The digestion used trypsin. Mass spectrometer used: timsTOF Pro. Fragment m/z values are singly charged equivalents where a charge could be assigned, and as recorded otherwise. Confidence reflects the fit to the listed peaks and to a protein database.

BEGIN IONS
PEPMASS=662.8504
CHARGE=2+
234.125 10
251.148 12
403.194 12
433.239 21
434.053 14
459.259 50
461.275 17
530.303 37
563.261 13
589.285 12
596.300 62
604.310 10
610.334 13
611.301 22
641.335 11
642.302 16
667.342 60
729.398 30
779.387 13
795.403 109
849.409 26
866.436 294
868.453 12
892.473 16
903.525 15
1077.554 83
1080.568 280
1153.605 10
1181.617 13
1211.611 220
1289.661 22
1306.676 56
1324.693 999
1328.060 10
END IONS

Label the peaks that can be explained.
- 433.239: y4
- 459.259: b3
- 530.303: b4
- 596.300: y5
- 641.335: b5-NH3
- 667.342: y6
- 729.398: b6
- 795.403: y7
- 849.409: y8-NH3
- 866.436: y8
- 892.473: b7
- 1080.568: y9
- 1211.611: y10
- 1324.693: prec

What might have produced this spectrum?
#1 IMK[hydroxyisobutyryl]AQAYQTGK 0.90

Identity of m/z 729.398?
The ion observed at m/z 729.398 is b6. It represents the first 6 residues (IMKAQA), charge 1+.